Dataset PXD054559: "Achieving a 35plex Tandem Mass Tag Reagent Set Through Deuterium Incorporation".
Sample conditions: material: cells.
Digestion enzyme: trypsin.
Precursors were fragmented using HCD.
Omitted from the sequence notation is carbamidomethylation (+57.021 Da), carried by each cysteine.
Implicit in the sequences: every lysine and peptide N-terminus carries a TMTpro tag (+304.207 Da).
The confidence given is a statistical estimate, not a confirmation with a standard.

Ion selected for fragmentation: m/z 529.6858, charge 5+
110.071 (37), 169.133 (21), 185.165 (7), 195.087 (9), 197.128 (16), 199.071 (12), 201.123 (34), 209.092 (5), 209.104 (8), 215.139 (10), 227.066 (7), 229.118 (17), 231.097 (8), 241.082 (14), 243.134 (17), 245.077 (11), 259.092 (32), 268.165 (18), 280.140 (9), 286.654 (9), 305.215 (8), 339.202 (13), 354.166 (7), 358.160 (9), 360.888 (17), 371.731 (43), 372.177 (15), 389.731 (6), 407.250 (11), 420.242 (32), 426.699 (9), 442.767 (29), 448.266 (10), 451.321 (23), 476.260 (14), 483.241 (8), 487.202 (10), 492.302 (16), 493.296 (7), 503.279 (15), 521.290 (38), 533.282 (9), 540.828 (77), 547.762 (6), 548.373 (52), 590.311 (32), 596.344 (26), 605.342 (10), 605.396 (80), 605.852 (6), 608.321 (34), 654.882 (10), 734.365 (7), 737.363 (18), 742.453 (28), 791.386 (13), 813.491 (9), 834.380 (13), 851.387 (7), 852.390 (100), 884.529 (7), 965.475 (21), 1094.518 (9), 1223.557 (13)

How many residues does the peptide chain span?
Its length is 19 residues.

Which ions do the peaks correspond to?
451.32 y1, 548.37 y2, 605.40 y3, 742.45 y4, 371.73 y4^2, 813.49 y5, 407.25 y5^2, 884.53 y6, 442.77 y6^2, 492.30 y7^2, 540.83 y8^2, 360.89 y8^3, 654.88 y10^2, 420.24 b1, 521.29 b2, 608.32 b3, 737.36 b4, 852.39 b5, 965.48 b6, 1094.52 b7, 1223.56 b8, 596.34 y9-H2O^2, 503.28 b2-H2O, 590.31 b3-H2O, 834.38 b5-H2O, 493.30 a2, 169.13 int(PV-CO), 195.09 int(HG), 197.13 int(PV), 201.12 int(DI-CO), 209.10 int(AH), 215.14 int(IE-CO), 227.07 int(ED-H2O), 229.12 int(DI), 231.10 int(EE-CO), 241.08 int(EE-H2O), 243.13 int(IE), 245.08 int(ED), 259.09 int(EE), 268.17 int(PVA), 280.14 int(AAH), 339.20 int(PVAA), 354.17 int(IEE-H2O), 358.16 int(EDI), 372.18 int(IEE), 476.26 int(PVAAH), 487.20 int(EDIE), 533.28 int(PVAAHG), 110.07 immonium H, 305.22 cleaved tag

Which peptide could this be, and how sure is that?
DTSEDIEELVEPVAAHGPK
P(correct): 0.99

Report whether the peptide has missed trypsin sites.
Missed sites: 0.

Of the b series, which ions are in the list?
b1, b2, b3, b4, b5, b6, b7 and b8.